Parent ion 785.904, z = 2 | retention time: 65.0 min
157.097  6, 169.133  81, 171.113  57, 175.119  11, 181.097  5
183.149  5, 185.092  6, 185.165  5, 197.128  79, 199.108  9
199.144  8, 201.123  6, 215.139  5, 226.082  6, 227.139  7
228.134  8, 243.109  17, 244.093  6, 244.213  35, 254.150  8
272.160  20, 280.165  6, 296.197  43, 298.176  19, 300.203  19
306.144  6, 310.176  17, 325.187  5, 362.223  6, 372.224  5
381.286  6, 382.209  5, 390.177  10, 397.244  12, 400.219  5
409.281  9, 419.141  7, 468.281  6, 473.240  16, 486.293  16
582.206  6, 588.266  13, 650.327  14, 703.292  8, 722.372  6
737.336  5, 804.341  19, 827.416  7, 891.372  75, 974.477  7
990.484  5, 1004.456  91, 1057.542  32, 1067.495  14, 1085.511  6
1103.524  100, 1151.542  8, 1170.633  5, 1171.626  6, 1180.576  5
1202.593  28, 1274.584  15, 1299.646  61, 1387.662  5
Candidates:
1) GITPVVLSTDDYYK | 99%
PTMs: none
Share of listed intensity explained: 72%
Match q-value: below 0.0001
From protein: Phosphoribulokinase /uridine kinase family protein (EHI_004610, C4LYS1)
Residues: 342-355
Taxon: Entamoeba histolytica
Neutral mass: 1569.793 Da
Order not shown by the fragments: G1-I2, Y13-K14
Annotated peaks: {"310.176": "y2", "473.240": "y3", "588.266": "y4", "703.292": "y5", "804.341": "y6", "891.372": "y7", "1004.456": "y8", "1103.524": "y9", "1202.593": "y10", "1299.646": "y11", "650.327": "y11 2+", "171.113": "b2", "272.160": "b3", "468.281": "b5", "1085.511": "y9-H2O", "254.150": "b3-H2O", "169.133": "int PV-CO", "181.097": "int TP-H2O", "197.128": "int PV", "199.108": "int TP", "199.144": "int VV", "201.123": "int LS", "215.139": "int IT", "280.165": "int TPV-H2O", "296.197": "int PVV", "298.176": "int TPV", "397.244": "int TPVV", "409.281": "int PVVL", "419.141": "int STDD"}

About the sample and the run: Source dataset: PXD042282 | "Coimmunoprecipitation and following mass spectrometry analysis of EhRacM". Source organism: Entamoeba histolytica HM-1:IMSS. Enzyme used for proteolysis: trypsin. Instrument: Orbitrap Fusion Lumos.